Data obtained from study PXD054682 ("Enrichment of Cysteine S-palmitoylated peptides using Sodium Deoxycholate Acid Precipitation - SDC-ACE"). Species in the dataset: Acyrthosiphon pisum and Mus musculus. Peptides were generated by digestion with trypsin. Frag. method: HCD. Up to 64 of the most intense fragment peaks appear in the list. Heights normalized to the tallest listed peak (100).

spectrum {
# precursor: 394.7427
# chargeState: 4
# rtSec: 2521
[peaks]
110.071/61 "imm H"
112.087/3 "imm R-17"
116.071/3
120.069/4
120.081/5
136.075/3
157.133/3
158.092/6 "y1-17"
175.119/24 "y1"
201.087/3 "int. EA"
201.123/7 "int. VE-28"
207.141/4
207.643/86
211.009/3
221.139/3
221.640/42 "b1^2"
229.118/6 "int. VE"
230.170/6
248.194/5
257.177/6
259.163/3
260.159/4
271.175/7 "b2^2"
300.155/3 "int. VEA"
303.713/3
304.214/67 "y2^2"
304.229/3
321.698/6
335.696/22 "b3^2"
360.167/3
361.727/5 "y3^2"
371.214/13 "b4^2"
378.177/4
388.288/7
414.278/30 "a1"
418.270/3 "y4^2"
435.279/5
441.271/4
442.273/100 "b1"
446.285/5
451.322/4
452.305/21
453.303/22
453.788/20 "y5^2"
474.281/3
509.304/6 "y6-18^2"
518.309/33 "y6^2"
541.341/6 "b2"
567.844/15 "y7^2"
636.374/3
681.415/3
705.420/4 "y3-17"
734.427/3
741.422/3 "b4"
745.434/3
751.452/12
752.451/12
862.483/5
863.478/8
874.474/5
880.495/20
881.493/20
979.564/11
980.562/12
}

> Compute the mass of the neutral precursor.
1574.942 Da; that is (m/z − 1.00728) times 4.

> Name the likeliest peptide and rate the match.
#1 [+304.2071]-HVEAIDK[+304.2071]R	99%